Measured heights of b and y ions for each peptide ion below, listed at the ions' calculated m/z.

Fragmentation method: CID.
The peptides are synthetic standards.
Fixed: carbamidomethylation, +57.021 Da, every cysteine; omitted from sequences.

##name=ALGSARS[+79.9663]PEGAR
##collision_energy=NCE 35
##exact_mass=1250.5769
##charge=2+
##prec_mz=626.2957
   Product m/z         height            ion
============================================
       246.156              3             y2
       303.178             29             y3
       400.219              2             b5
       426.690              3           y7^2
       432.220              4             y4
       462.208              3           y8^2
       503.721              2          b10^2
       505.724              4           y9^2
       529.273            100             y5
       534.235             24          y10^2
       539.240              6          b11^2
       556.320             57             b6
       590.777              6          y11^2
       696.271              3             y6
       723.319             22             b7
       852.372              5             y7
       923.409              1             y8
       949.414             14             b9
      1006.435              3            b10
      1067.463              2            y10
      1077.472              5            b11
//

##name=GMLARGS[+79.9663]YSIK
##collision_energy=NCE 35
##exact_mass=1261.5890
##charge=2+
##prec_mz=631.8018
   Product m/z         height            ion
============================================
       189.069              1             b2
       260.197             16             y2
       302.153              7             b3
       339.149              3           y5^2
       347.229             26             y3
       367.660              1           y6^2
       373.190              4             b4
       377.159              3           b7^2
       445.710              6           y7^2
       458.691              6           b8^2
       481.229             14           y8^2
       502.207              7           b9^2
       510.292            100             y4
       529.292             37             b5
       537.771             56           y9^2
       558.749             11          b10^2
       586.313             15             b6
       603.291             57          y10^2
       677.291              4             y5
       734.312              7             y6
       753.311             15             b7
       890.413              5             y7
       916.375              5             b8
       961.450              9             y8
      1003.407             10             b9
      1074.534              6             y9
      1116.491             20            b10
//

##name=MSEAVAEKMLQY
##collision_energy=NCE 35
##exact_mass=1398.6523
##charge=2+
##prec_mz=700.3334
   Product m/z         height            ion
============================================
       219.080              1             b2
       310.140             13             y2
       348.122              2             b3
       406.205              1           y6^2
       419.159             11             b4
       423.224              6             y3
       441.723              3           y7^2
       489.225              1           b9^2
       491.257              2           y8^2
       518.228             24             b5
       545.767             12          b10^2
       554.264             14             y4
       589.265             10             b6
       591.297              3          y10^2
       609.797            100          b11^2
       634.813              1          y11^2
       682.359             23             y5
       718.308             15             b7
       811.402             19             y6
       846.403              8             b8
       882.439             53             y7
       977.443             20             b9
       981.507             12             y8
      1052.544              6             y9
      1090.527             59            b10
      1181.587              1            y10
      1218.586              7            b11
//

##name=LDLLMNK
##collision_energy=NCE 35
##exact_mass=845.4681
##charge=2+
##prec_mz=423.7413
   Product m/z         height            ion
============================================
       147.113              2             y1
       229.118             38             b2
       261.156              7             y2
       309.686              4           y5^2
       342.202             22             b3
       392.196             41             y3
       455.286             11             b4
       505.280             39             y4
       586.327              5             b5
       618.364            100             y5
       700.370              2             b6
       733.391             21             y6
//

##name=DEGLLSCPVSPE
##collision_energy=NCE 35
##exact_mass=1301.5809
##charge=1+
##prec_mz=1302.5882
   Product m/z         height            ion
============================================
       528.266             33             y5
       615.298              3             b6
       688.297             15             y6
       775.329             26             y7
       872.382              2             b8
       888.413              5             y8
       971.450             32             b9
      1001.497              2             y9
      1058.519            100            y10
      1155.535              5            b11
      1187.561              2            y11
//